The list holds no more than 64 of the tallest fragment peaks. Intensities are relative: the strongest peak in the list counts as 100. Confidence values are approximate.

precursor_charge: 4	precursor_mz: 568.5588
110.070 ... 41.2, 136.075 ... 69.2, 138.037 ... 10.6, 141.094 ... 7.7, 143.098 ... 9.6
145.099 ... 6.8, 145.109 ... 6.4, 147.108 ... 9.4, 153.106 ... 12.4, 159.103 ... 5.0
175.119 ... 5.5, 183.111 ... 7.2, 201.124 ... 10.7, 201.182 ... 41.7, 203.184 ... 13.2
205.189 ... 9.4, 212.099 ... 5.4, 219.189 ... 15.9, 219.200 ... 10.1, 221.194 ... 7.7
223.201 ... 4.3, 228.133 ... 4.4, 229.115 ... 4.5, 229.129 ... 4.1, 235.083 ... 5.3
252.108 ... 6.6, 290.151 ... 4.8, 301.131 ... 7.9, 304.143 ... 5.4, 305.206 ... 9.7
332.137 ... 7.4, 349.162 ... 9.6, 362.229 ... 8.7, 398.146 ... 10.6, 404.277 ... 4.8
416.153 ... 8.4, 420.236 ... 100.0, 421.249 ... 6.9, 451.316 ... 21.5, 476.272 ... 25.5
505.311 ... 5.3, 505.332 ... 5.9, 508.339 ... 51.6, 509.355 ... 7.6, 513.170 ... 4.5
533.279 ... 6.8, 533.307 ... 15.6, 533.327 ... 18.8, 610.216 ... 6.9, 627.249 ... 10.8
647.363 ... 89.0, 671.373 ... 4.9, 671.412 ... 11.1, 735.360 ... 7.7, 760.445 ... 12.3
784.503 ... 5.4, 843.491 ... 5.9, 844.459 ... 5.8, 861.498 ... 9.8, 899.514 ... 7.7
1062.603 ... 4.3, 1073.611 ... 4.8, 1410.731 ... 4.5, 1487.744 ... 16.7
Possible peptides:
1) [iTRAQ8plex]-DLNLTPNHYDLYGK[iTRAQ8plex] (confidence 0.99)
Monoisotopic mass: 2270.2157 Da; Mass error: -4.2 ppm; Intensity explained: 59%; Organism: Arachis hypogaea; Measured neutral mass: 2270.206 Da; Stretches of unproven order: P6-Y9
What each peak is:
110.070 ... 41.2 imm H, 136.075 ... 69.2 imm Y, 138.037 ... 10.6 unassigned, 141.094 ... 7.7 unassigned, 143.098 ... 9.6 unassigned
145.099 ... 6.8 unassigned, 145.109 ... 6.4 unassigned, 147.108 ... 9.4 unassigned, 153.106 ... 12.4 unassigned, 159.103 ... 5.0 unassigned
175.119 ... 5.5 unassigned, 183.111 ... 7.2 unassigned, 201.124 ... 10.7 unassigned, 201.182 ... 41.7 unassigned, 203.184 ... 13.2 unassigned
205.189 ... 9.4 unassigned, 212.099 ... 5.4 unassigned, 219.189 ... 15.9 unassigned, 219.200 ... 10.1 unassigned, 221.194 ... 7.7 unassigned
223.201 ... 4.3 unassigned, 228.133 ... 4.4 int. LN, 229.115 ... 4.5 unassigned, 229.129 ... 4.1 unassigned, 235.083 ... 5.3 unassigned
252.108 ... 6.6 int. NH, 290.151 ... 4.8 unassigned, 301.131 ... 7.9 int. HY, 304.143 ... 5.4 unassigned, 305.206 ... 9.7 unassigned
332.137 ... 7.4 unassigned, 349.162 ... 9.6 int. PNH, 362.229 ... 8.7 unassigned, 398.146 ... 10.6 unassigned, 404.277 ... 4.8 unassigned
416.153 ... 8.4 int. HYD, 420.236 ... 100.0 b1+, 421.249 ... 6.9 unassigned, 451.316 ... 21.5 y1+, 476.272 ... 25.5 unassigned
505.311 ... 5.3 unassigned, 505.332 ... 5.9 a2+, 508.339 ... 51.6 y2+, 509.355 ... 7.6 unassigned, 513.170 ... 4.5 unassigned
533.279 ... 6.8 unassigned, 533.307 ... 15.6 unassigned, 533.327 ... 18.8 b2+, 610.216 ... 6.9 unassigned, 627.249 ... 10.8 int. PNHYD
647.363 ... 89.0 b3+, 671.373 ... 4.9 unassigned, 671.412 ... 11.1 y3+, 735.360 ... 7.7 b10-H2O++, 760.445 ... 12.3 b4+
784.503 ... 5.4 unassigned, 843.491 ... 5.9 b5-H2O+, 844.459 ... 5.8 b5-NH3+, 861.498 ... 9.8 b5+, 899.514 ... 7.7 y5+
1062.603 ... 4.3 unassigned, 1073.611 ... 4.8 unassigned, 1410.731 ... 4.5 y9+, 1487.744 ... 16.7 b10+

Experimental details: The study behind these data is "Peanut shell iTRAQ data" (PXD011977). Species sampled: Arachis hypogaea. Sample details: run type: fraction series; material: shell; extract: high-pH reversed-phase peptide fraction; itraq channels: mixed treatment conditions. For digestion, trypsin was used. Spectra were acquired on TripleTOF 5600.